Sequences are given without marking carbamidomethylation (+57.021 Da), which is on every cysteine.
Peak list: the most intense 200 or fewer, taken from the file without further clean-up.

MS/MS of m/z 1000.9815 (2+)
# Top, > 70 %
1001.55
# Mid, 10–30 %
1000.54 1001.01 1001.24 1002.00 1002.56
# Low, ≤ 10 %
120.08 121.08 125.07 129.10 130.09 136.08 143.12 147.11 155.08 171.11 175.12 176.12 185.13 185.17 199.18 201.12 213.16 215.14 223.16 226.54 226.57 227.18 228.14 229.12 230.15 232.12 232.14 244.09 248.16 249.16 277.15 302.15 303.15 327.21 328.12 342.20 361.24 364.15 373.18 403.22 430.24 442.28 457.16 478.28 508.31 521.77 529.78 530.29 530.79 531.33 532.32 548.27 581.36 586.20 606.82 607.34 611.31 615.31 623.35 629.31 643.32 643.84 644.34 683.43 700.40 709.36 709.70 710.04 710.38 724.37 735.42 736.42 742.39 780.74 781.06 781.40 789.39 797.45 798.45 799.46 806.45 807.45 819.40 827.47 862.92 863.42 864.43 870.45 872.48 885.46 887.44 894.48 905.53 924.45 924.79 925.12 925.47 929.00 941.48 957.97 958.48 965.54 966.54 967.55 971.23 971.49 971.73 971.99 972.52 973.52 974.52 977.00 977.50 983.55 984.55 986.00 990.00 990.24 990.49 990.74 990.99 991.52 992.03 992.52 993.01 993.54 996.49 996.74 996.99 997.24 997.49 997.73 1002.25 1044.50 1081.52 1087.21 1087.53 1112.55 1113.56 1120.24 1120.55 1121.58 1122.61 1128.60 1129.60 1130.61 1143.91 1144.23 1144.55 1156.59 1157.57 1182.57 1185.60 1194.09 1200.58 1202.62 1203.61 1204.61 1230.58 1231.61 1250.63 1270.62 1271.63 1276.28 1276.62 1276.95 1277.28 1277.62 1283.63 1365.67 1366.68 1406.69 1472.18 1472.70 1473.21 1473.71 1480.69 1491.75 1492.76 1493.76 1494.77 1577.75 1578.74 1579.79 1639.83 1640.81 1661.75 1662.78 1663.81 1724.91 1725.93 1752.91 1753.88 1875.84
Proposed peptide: IYFPDDEESVAGSIFVGR
Conf.: firm
Elemental formula: C91H133N21O30
Theoretical neutral mass: 1999.9527 Da
Intensity explained: 10%
Bond coverage: 12 of 17
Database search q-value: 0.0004
Protein match: Ribonuclease, Rne/Rng family (Ferpe_0374, H9UAH1)
Location: 25-42
Organism: Fervidobacterium pennivorans
Measured neutral mass: 1999.948 Da
Peptide ends: one end was not made by the enzyme
Order not shown by the fragments: I1-Y2, E8-S9, G12-I14, F15-V16
Ion assignments: y1 (175.12), y2 (232.14), y4 (478.28), y7 (735.42), y8 (806.45), y9 (905.53), y11 (1121.58), y12 (1250.63), y13 (1365.67), y14 (1480.69), y15 (1577.75), y15 2+ (789.39), y16 2+ (862.92), b2 (277.15), a2 (249.16), int VAG (228.14), int PDD (328.12), int PDDE (457.16), imm(F) (120.08), imm(Y) (136.08), imm(F) isotope (121.08), y1 isotope (176.12), y7 isotope (736.42), y8 isotope (807.45), y16 2+ isotope (863.42), y13 isotope (1366.68), y15 isotope (1578.74)

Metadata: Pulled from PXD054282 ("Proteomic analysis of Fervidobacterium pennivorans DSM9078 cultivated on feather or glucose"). Organism(s): Fervidobacterium pennivorans DSM 9078. Conditions of this sample: strain: DSM 9078; genome: CP003260. Enzyme: trypsin. Acquisition was done on Orbitrap Exploris 480.